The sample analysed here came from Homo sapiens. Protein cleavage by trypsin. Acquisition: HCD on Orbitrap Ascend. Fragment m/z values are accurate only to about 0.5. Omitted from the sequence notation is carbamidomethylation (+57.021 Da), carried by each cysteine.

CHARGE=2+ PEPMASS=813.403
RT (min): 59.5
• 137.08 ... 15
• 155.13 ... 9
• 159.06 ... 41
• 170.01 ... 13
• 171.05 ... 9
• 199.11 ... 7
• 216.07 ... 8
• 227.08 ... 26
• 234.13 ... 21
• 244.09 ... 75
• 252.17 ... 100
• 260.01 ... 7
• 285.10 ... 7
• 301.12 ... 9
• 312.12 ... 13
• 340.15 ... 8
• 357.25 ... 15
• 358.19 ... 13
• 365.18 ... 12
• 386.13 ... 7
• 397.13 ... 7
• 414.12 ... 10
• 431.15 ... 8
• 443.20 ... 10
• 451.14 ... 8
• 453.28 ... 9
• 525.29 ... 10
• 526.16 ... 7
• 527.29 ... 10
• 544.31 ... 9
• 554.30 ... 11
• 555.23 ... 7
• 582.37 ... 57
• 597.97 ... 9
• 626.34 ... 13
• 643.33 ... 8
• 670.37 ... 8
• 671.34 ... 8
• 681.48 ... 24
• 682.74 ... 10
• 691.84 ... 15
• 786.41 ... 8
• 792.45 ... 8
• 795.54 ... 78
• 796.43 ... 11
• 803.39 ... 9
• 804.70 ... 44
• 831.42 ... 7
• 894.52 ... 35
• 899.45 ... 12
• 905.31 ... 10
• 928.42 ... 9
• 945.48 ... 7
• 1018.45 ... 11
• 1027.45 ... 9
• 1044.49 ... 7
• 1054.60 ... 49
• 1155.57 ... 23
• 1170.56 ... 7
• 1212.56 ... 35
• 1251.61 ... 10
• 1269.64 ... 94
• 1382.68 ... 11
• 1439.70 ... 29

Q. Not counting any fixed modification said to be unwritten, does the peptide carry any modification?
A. Yes, modified as follows: a heavy SILAC label on K15.

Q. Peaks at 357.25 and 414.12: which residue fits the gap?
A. Delta = 56.87; match: glycine (G) (residue mass 57.02).

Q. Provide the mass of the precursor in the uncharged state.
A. A neutral mass of 1624.791 Da follows from (m/z − 1.00728) × 2.

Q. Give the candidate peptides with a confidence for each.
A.
1. WGLGGTCVNVGCIPK[Label:13C(6)15N(2)] (confident, 99%)

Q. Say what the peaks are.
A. 137.08 [y1-H2O], 155.13 [y1], 216.07 [a2], 227.08 [b2-NH3], 234.13 [y2-H2O], 244.09 [b2], 252.17 [y2], 340.15 [b3-NH3], 357.25 [b3], 365.18 [y3], 386.13 [a4], 397.13 [b4-NH3], 414.12 [b4], 443.20 [a5], 453.28 [b5-H2O], 525.29 [y4], 544.31 [a6], 554.30 [b6-H2O], 582.37 [y5], 597.97 [y11-H2O^2+], 626.34 [y12-H2O^2+], 681.48 [y6], 691.84 [y13^2+], 795.54 [y7], 796.43 [y7 13C], 803.39 [a8], 804.70 [precursor-H2O^2+], 831.42 [b8], 894.52 [y8], 928.42 [b9-NH3], 945.48 [b9], 1027.45 [b10-NH3], 1044.49 [b10], 1054.60 [y9], 1155.57 [y10], 1212.56 [y11], 1251.61 [y12-H2O], 1269.64 [y12], 1382.68 [y13], 1439.70 [y14]